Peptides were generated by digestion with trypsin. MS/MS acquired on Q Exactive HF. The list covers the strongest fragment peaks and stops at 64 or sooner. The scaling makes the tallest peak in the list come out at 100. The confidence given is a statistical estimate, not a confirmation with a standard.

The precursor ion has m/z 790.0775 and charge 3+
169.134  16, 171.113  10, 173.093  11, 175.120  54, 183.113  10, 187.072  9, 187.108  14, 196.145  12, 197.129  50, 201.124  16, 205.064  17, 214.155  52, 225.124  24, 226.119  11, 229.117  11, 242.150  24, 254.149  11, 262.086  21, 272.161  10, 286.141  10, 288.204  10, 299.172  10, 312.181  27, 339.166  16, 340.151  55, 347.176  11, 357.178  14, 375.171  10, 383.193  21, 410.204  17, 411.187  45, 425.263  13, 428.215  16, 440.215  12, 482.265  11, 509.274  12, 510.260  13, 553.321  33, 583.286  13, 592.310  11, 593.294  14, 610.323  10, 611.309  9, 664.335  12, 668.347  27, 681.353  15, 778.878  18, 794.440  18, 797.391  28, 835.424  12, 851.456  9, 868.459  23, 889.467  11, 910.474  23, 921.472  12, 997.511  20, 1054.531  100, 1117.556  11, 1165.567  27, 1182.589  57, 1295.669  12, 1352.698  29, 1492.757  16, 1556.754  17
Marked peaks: y1+ +R 175.120, y2+ +H 312.181, y3+ +L 425.263, y4+ +Q 553.321, y5+ +D 668.347, y6+ +E 797.391, y7+ +L 910.474, y8+ +S 997.511, y9+ +G 1054.531, y10+ +Q 1182.589, y11+ +L 1295.669, y12+ +G 1352.698, y14+ +GM(+15.99) 1556.754, y14++ 778.878, y15++ +I 835.424, y17++ +TA 921.472, b2+ +QL 242.150, b3+ +D 357.178, b4+ +A 428.215, y10-NH3+ 1165.567, y10-NH3++ 583.286, y14-CH4SO+ 1492.757, y17-CH4SO++ 889.467, b2-NH3+ 225.124, b3-H2O+ 339.166, b3-NH3+ 340.151, b4-H2O+ 410.204, b4-NH3+ 411.187, b5-H2O+ 509.274, b5-NH3+ 510.260, b6-H2O+ 610.323, b6-NH3+ 611.309, b7-H2O+ 681.353, b8-H2O+ 794.440, b9-H2O+ 851.456, a2+ 214.155, internal AV 171.113, internal TA 173.093, internal VT-H2O 183.113, internal DA 187.072, internal VT 201.124, internal GM(+15.99) 205.064, internal LD 229.117, internal AVT-H2O 254.149, internal GM(+15.99)G 262.086, internal AVT 272.161, internal DAV 286.141, internal GLQ 299.172, internal IGM(+15.99)G 375.171
Best match: QLDAVTAIGM(+15.99)GLQGSLEDQLHR (99%)
PTMs: oxidation on M10 | Monoisotopic mass: 2367.1853 Da | Intensity explained: 82% | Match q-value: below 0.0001 | Observed mass: 2367.211 Da